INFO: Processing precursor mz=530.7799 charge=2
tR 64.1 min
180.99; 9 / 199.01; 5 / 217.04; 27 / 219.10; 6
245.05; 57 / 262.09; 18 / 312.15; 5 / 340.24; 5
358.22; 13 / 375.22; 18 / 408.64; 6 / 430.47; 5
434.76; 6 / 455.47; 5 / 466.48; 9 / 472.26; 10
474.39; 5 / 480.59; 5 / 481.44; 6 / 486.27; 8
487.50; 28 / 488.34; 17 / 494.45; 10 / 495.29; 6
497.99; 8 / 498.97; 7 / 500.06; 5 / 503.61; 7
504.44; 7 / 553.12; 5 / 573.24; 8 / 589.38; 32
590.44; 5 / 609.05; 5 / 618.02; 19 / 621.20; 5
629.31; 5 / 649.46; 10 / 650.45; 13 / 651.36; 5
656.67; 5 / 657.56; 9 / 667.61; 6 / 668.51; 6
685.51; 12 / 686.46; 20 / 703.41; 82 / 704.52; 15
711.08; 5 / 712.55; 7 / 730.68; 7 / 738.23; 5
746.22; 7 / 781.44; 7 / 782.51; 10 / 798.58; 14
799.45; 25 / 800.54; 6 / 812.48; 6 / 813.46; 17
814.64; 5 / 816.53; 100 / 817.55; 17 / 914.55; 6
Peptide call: DELNTLIDK (99%)
PTMs: none; Elemental formula: C45H77N11O18; Calculated mass: 1059.5448 Da; Precursor error: +0.4 ppm; Matched intensity: 63%; Species: Mesomycoplasma hyopneumoniae; Observed mass: 1059.545 Da; Stretches of unproven order: D1-E2
Annotated peaks: 217.04 -> a2; 245.05 -> b2; 262.09 -> y2; 340.24 -> b3-18; 358.22 -> b3; 375.22 -> y3; 472.26 -> b4; 488.34 -> y4; 573.24 -> b5; 589.38 -> y5; 590.44 -> y5 13C; 685.51 -> y6-18; 686.46 -> b6; 703.41 -> y6; 704.52 -> y6 13C; 781.44 -> b7-18; 782.51 -> b7-17; 798.58 -> y7-18; 799.45 -> b7; 800.54 -> b7 13C; 816.53 -> y7; 817.55 -> y7 13C; 914.55 -> b8

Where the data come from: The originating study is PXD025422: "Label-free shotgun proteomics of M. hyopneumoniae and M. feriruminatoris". The study covers Mesomycoplasma hyopneumoniae 232 and Mycoplasma feriruminatoris. Washed cell pellets lysed in urea or SDS (FASP) buffer, reduced, alkylated, digested with Lys-C then trypsin, C18 desalted; nanoLC C18 120 min gradient on LTQ-Orbitrap Velos Pro, positive DDA top-20 CID. Sample conditions: strain: 232; material: cells; medium: Hayflick medium without glucose with 0.5% sodium pyruvate; time: 48 h growth. The proteins were cleaved with trypsin. Acquisition: CID on LTQ Orbitrap Velos. Expect fragment mass errors of up to 0.5 m/z.